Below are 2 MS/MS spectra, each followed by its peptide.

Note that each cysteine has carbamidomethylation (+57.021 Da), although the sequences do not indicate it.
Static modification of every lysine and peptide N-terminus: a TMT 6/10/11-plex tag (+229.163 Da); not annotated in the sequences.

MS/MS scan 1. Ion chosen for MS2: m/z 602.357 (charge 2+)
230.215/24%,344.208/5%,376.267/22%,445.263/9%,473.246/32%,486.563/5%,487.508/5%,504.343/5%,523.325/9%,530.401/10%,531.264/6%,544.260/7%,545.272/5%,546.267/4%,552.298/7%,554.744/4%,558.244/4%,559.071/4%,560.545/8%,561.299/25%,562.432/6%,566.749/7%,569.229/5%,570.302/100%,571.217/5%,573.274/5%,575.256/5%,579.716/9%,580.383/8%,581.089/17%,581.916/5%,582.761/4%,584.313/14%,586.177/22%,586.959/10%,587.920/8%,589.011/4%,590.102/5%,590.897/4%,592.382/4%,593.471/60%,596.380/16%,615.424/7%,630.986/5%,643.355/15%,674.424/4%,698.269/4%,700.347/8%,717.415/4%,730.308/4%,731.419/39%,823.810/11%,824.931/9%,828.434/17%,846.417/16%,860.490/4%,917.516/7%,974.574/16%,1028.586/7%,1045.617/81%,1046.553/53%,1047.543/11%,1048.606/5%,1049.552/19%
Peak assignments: b2 (344.208), y1 (376.267), a3 (445.263), b3 (473.246), y2 (504.343), b5 (643.355), y4 (674.424), b6 (700.347), b7 (828.434), y6 (860.490), y7 (917.516)
Possible peptides:
  GGEGLGQK: 90%
Modified residues: only the fixed ones
Calculated monoisotopic mass: 1202.7025 Da
Share of listed intensity explained: 15%
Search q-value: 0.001
Protein: Ring finger protein 213 (Rnf213, A0A8I6AKP6)
Protein's organism: Rattus norvegicus

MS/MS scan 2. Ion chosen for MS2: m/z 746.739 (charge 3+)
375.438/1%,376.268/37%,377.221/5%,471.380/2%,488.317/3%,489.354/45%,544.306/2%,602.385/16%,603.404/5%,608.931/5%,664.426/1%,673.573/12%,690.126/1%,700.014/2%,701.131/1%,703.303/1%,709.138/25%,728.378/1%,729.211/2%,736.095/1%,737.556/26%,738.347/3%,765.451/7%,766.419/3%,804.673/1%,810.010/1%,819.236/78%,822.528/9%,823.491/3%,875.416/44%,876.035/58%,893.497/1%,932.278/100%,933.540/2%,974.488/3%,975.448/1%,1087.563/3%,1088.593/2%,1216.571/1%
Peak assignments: y1 (376.268), y2 (489.354), a3 (544.306), y5 (822.528), b6 (974.488), b7 (1087.563), b8 (1216.571)
Possible peptides:
  DVQECILEEAGYLIK: 90%
Modified residues: only the fixed ones
Calculated monoisotopic mass: 2237.2019 Da
Share of listed intensity explained: 19%
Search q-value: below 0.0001
Protein: Cytochrome P450 2A2 (Cyp2a2, P15149)
Protein's organism: Rattus norvegicus

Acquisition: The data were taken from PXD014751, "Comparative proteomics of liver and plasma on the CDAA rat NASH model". Organism: Rattus norvegicus. Conditions of this sample: strain: Han Wistar (RjHan:WI); time: 12 weeks on diet; diet: CDAA and CSAA animals mixed in one TMT plex. Digestion: trypsin. Acquisition: CID on Orbitrap Fusion Lumos.